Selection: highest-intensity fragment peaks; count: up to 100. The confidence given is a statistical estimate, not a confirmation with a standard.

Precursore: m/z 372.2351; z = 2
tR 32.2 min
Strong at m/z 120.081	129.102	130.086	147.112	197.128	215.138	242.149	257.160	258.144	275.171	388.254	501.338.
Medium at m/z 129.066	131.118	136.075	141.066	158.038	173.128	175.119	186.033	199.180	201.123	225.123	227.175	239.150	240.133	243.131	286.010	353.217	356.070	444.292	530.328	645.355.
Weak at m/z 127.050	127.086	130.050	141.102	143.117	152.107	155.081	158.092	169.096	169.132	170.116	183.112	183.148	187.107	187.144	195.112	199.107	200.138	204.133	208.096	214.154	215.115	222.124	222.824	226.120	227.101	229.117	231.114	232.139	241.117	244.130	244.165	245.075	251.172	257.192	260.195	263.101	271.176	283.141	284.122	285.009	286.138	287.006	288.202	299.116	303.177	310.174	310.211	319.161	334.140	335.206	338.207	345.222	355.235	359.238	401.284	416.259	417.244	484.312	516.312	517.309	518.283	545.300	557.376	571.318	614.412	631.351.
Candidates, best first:
- ELILAGK | highly likely
- ELLLAGK | less likely
Leucine and isoleucine cannot be told apart here.
PTMs: none | Monoisotopic mass: 742.4589 Da | Mass error: -4.4 ppm | Explained intensity: 48% | Backbone bonds with an ion: 5 of 6 | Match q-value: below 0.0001
Ion assignments for the leading candidate: 258.144 -> y3-NH3, 388.254 -> y4, 215.138 -> a2, 129.102 -> y1-H2O, 257.160 -> y3-H2O, 147.112 -> y1, 501.338 -> y5, 275.171 -> y3, 130.086 -> y1-NH3, 242.149 -> internal LAG, 225.123 -> b2-H2O, 243.131 -> b2, 338.207 -> b3-H2O, 355.235 -> internal ILAG, 204.133 -> y2, 484.312 -> y5-NH3, 187.107 -> y2-NH3, 251.172 -> y5++

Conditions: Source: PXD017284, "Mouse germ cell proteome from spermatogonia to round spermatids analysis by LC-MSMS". Species sampled: Mus musculus. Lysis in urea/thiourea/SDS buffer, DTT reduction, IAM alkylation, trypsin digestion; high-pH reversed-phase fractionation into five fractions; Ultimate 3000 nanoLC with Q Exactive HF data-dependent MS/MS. Protein digestion was performed with trypsin. The measurements used Q Exactive HF as the mass spectrometer and HCD for fragmentation.